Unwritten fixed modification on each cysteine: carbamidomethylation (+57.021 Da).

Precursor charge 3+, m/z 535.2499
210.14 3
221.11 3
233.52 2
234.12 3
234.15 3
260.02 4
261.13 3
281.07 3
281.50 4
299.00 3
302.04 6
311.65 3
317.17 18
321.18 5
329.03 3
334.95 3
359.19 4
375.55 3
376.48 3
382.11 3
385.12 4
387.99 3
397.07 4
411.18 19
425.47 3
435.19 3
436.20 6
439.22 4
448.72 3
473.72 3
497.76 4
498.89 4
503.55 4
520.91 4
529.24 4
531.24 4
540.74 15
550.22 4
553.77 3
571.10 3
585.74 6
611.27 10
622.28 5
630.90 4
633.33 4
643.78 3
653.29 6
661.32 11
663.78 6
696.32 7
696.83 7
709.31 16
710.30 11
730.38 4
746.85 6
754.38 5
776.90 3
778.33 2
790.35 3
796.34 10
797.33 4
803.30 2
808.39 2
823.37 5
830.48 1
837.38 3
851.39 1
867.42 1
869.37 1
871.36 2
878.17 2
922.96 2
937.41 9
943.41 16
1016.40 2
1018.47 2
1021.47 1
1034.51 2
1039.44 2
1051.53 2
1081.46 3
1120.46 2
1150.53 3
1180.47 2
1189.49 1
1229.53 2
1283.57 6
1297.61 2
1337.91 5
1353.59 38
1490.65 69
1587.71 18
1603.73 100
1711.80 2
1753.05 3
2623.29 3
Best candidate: LHCLHFSSWDSSK - 99%
Mods: only the fixed ones
Formula: C71H102N20O21S
Calculated mass: 1602.7249 Da
Share of listed intensity explained: 53%
Bond coverage: 11 of 12
From protein: WD repeat and HMG-box DNA-binding protein 1 (Wdhd1, P59328)
Taxon: Mus musculus
Marked peaks: parent at 1603.73, y12 at 1490.65, y11 at 1353.59, b3 at 411.18, y8 at 943.41, y6 at 709.31, y9^2+ at 540.74, b5 at 661.32, y7 at 796.34, y4 at 436.20, b10 at 1283.57, y5 at 622.28, y3 at 321.18, a5 at 633.33, parent-H2O^3+ at 529.24, b9-H2O at 1150.53, y2 at 234.15, y5^2+ at 311.65, y7-H2O at 778.33, b6 at 808.39

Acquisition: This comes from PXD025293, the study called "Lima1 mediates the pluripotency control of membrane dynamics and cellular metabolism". Sample species: Mus musculus. Sample conditions: treatment: proximity-dependent biotinylation of Lima1 interactors; extract: anti-biotin antibody enrichment of biotinylated peptides. Peptides were produced with trypsin as the protease. Instrument for these spectra: timsTOF Pro. Fragments with a clear isotope pattern were recalculated as singly charged ions.